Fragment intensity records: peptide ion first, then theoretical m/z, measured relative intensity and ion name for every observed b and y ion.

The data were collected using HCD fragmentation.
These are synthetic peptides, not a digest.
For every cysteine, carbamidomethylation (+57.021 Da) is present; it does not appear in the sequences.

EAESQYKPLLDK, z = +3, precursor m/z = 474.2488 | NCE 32
#1 147.113:27 y1
#2 201.087:9 b2
#3 262.140:37 y2
#4 293.184:13 y5++
#5 357.231:8 y6++
#6 375.224:23 y3
#7 438.763:10 y7++
#8 488.308:9 y4
#9 502.792:5 y8++
#10 546.308:70 y9++
#11 585.361:100 y5
#12 610.830:25 y10++
#13 646.348:7 y11++
#14 713.456:19 y6
#15 876.519:27 y7
#16 1091.609:2 y9

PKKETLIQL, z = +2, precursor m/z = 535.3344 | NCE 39
#1 132.102:61 y1
#2 226.155:26 b2
#3 242.150:100 b4++
#4 260.160:24 y2
#5 349.216:17 b6++
#6 354.250:10 b3
#7 405.758:14 b7++
#8 483.293:9 b4
#9 584.340:9 b5
#10 697.424:52 b6
#11 810.508:19 b7

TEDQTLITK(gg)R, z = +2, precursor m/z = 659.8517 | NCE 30
#1 175.119:14 y1
#2 231.098:48 b2
#3 346.124:25 b3
#4 417.257:15 y2
#5 474.183:14 b4
#6 487.293:2 y7++
#7 518.305:85 y3
#8 544.807:11 y8++
#9 575.231:15 b5
#10 609.328:4 y9++
#11 631.389:100 y4
#12 688.315:7 b6
#13 744.473:87 y5
#14 801.399:2 b7
#15 845.520:88 y6
#16 902.447:1 b8
#17 973.579:25 y7
#18 1088.606:65 y8
#19 1217.648:2 y9

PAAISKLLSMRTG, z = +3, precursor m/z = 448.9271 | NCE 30
#1 169.097:32 b2
#2 240.134:32 b3
#3 333.188:3 y3
#4 341.218:9 b7++
#5 353.218:12 b4
#6 397.760:3 b8++
#7 440.250:10 b5
#8 453.265:8 y8++
#9 464.229:17 y4
#10 496.781:19 y9++
#11 551.261:100 y5
#12 553.324:8 y10++
#13 568.345:10 b6
#14 588.842:37 y11++
#15 624.361:45 y12++
#16 664.345:93 y6
#17 681.429:6 b7
#18 777.429:50 y7
#19 905.524:10 y8
#20 992.556:20 y9